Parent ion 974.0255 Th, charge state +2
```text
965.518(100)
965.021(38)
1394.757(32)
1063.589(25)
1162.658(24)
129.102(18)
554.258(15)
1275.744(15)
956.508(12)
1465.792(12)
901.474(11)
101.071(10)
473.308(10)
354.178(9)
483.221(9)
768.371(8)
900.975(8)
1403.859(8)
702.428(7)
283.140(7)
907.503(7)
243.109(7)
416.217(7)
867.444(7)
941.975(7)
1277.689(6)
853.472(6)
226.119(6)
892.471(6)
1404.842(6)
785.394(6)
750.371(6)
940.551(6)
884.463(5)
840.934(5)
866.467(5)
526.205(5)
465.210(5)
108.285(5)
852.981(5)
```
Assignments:
ion	m/z
y5	473.31
y8 +YRD	907.50
y10 +GV	1063.59
y11 +V	1162.66
y12 +I	1275.74
y13 +K	1403.86
y13^2	702.43
y15^2 +WD	852.98
b2 +QN	243.11
b6	785.39
b7 +V	884.46
b16^2	900.98
y1-H2O	129.10
y16-NH3^2	901.47
b4-H2O	526.21
b6-NH3	768.37
b7-NH3	867.44
b16-NH3^2	892.47
a1	101.07
p-H2O^2	965.02
p-NH3^2	965.52
Proposed peptides:
1. QNWDKIVGVYRDGGLVK 99%
Modifications: none; Calculated monoisotopic mass: 1946.0374 Da; Cleavages seen: 8 of 16; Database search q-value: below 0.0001; Source protein: 30S ribosomal protein S1 (Amuc_0247, B2UME1); Taxon: Akkermansia muciniphila; Stretches of unproven order: Q1-N2, W3-D4, G8-V9, Y10-D12, G13-V16

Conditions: Sample organism: Akkermansia muciniphila ATCC BAA-835. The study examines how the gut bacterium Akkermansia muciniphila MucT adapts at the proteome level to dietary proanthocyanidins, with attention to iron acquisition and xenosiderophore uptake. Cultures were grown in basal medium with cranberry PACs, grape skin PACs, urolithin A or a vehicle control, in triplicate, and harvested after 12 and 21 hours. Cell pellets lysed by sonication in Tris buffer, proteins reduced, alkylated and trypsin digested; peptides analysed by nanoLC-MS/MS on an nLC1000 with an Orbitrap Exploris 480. Sample details: strain: MucT (ATCC BAA-835); material: cells; medium: basal medium; treatment: vehicle control; time: 12 h. Protein digestion was performed with trypsin. Spectra from Orbitrap Exploris 480, fragmentation method HCD.